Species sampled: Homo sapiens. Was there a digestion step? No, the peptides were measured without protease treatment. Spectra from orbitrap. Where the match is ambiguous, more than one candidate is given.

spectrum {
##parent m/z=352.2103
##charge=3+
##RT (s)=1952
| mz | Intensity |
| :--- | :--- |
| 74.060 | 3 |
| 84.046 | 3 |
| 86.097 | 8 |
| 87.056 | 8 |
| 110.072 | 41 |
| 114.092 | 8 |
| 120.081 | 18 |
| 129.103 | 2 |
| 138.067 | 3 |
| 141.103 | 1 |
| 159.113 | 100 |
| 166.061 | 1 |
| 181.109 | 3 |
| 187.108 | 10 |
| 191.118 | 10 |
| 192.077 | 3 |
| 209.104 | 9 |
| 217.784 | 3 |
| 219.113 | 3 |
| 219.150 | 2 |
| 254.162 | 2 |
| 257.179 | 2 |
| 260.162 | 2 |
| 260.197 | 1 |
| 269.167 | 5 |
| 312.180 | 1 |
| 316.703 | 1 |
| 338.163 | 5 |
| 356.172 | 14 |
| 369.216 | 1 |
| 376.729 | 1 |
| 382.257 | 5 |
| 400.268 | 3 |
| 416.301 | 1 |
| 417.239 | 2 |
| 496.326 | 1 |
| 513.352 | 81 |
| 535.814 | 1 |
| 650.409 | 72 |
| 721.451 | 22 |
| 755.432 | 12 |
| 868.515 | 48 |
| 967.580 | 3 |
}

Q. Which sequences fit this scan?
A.
#1 SVFAHPRKL | 99%

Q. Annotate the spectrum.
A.
- 86.097: imm. L/I
- 110.072: imm. H
- 114.092: y1-H2O
- 120.081: imm. F
- 159.113: a2
- 181.109: int AH-CO
- 187.108: b2
- 191.118: int FA-CO
- 209.104: int AH
- 219.113: int FA
- 254.162: int PR
- 257.179: y4++
- 260.197: y2
- 356.172: int FAH
- 382.257: int PRK
- 416.301: y3
- 496.326: y4-NH3
- 513.352: y4
- 650.409: y5
- 721.451: y6
- 868.515: y7
- 967.580: y8